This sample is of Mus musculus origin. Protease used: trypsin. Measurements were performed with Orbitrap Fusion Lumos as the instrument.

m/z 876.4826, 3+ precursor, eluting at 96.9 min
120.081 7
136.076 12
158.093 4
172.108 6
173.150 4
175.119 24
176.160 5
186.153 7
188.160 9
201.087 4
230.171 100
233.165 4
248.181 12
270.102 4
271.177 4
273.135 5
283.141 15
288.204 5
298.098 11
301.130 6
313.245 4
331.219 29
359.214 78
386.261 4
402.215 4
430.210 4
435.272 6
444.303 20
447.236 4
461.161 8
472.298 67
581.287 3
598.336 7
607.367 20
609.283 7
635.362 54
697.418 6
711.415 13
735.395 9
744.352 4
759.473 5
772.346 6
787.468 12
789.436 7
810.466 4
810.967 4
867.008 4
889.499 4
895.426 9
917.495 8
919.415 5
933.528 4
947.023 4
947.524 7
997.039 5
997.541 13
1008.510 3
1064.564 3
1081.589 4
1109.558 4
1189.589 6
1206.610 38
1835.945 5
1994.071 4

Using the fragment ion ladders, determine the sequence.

Charge 3+ and m/z 876.4826 put the neutral mass of the precursor at 2626.426 Da.

Starting from water plus a proton (19.018), the y series reads from the C-terminus:
y1 175.119: +156.101 = R
y2 288.204: +113.085 = L/I
y3 435.272: +147.068 = F
y4 598.336: +163.064 = Y
y5 735.395: +137.059 = H
y6 895.426: +160.031 = C(+57.02)
y7 1008.510: +113.084 = L/I
y8 1109.558: +101.048 = T
y9 1206.610: +97.052 = P
Between the last y ion and the whole peptide (MH+): 1420.82 = a stretch that the mass alone does not identify

Stepping through the b ions from the N-terminus, beginning from a proton (1.007):
b1 359.214: +358.207 = E with the terminal +229.16
b2 472.298: +113.084 = L/I
b3 635.362: +163.064 = Y
b5 789.436: +154.074 = a gap, perhaps G + P
b6 917.495: +128.059 = Q
b7 1064.564: +147.069 = F

Between the cleavages of b 1064.564 and y 1206.610, by the precursor mass: 357.27 = K(+229.16)

What the steps support is [+229.1629]-ELY[gap 154.074]QFK[+229.1629]PTLC[+57.0215]HYFLR; they leave the rest open. Read L as L or I.

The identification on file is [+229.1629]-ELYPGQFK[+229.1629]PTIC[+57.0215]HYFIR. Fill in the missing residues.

Gap 154.074 -> PG (154.074)
Total: 2626.414 Da calculated, 2626.426 Da from the precursor.

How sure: firm, 99%
Ions assigned: 120.081 (imm. F); 136.076 (imm. Y); 158.093 (y(1)-NH3); 175.119 (y(1)); 230.171 (whole tag); 270.102 (int C[+57.0215]H-CO); 271.177 (y(2)-NH3); 273.135 (int HY-CO); 283.141 (int PGQ); 288.204 (y(2)); 298.098 (int C[+57.0215]H); 301.130 (int HY); 331.219 (a(1)); 359.214 (b(1)); 430.210 (int PGQF); 435.272 (y(3)); 444.303 (a(2)); 461.161 (int C[+57.0215]HY); 472.298 (b(2)); 598.336 (y(4)); 607.367 (a(3)); 609.283 (int PTIC[+57.0215]H); 635.362 (b(3)); 711.415 (b(8)++); 735.395 (y(5)); 772.346 (int PTIC[+57.0215]HY); 787.468 (int PGQFK[+229.1629]); 789.436 (b(5)); 810.466 (b(10)++); 810.967 (b(10)++ isotope); 867.008 (b(11)++); 889.499 (a(6)); 895.426 (y(6)); 917.495 (b(6)); 947.023 (b(12)++); 947.524 (b(12)++ isotope); 997.039 (y(14)++); 1008.510 (y(7)); 1064.564 (b(7)); 1109.558 (y(8)); 1189.589 (y(9)-NH3); 1206.610 (y(9))